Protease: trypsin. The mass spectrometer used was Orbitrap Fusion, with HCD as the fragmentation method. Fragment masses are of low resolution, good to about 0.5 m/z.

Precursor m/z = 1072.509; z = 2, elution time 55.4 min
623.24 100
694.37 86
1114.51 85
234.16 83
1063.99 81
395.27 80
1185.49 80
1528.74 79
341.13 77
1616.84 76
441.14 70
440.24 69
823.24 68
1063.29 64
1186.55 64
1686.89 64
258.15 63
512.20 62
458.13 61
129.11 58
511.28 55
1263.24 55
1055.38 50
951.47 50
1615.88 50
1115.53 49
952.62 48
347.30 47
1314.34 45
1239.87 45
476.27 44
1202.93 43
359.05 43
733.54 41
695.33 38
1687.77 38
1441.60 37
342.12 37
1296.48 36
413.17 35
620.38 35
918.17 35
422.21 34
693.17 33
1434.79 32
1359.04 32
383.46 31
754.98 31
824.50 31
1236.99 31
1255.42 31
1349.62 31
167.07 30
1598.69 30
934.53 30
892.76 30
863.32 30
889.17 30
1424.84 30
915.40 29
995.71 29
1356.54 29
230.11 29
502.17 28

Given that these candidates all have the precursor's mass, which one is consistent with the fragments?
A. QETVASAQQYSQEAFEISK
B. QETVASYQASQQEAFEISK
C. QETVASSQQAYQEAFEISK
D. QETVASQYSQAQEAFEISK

C, i.e. QETVASSQQAYQEAFEISK. Looking at matched b and y ions, we get 13 for A, 13 for B, 16 for C and 14 for D.

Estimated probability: 99%
Peak labels: {"y1-H2O": 129.11, "a2": 230.11, "y2": 234.16, "b2": 258.15, "b3-H2O": 341.13, "y3": 347.30, "b3": 359.05, "b4-H2O": 440.24, "b4-NH3": 441.14, "b4": 458.13, "y4": 476.27, "b5-H2O": 511.28, "b5-NH3": 512.20, "y5": 623.24, "y6": 694.37, "y6 isotope": 695.33, "y7": 823.24, "y8-NH3": 934.53, "y8": 951.47, "precursor-H2O 2+": 1063.29, "y9": 1114.51, "y9 isotope": 1115.53, "y10": 1185.49, "y10 isotope": 1186.55, "y12-NH3": 1424.84, "y12": 1441.60, "y13": 1528.74, "y14-NH3": 1598.69, "y14": 1615.88, "y15": 1686.89, "y15 isotope": 1687.77}